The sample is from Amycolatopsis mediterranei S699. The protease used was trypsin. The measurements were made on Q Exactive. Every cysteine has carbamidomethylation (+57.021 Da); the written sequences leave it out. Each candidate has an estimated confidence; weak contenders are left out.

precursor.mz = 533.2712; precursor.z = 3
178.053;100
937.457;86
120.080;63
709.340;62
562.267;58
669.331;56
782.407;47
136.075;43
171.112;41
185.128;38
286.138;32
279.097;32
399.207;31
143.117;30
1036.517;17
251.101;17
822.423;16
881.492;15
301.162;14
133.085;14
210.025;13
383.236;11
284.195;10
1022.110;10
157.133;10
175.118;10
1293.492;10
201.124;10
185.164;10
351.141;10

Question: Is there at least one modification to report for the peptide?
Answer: No reportable modification.

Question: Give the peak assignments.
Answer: {"120.08": "F immonium", "136.08": "Y immonium", "143.12": "a(2)", "171.11": "b(2)", "175.12": "y(1)", "251.10": "internal-YS", "279.10": "internal-DY", "284.20": "b(3)", "286.14": "internal-GLD", "399.21": "y(3)", "562.27": "y(4)", "709.34": "y(5)", "822.42": "y(6)", "937.46": "y(7)", "1036.52": "b(9)"}

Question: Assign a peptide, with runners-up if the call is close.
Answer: LGLDYVDIFYSHR
Probability correct: 0.99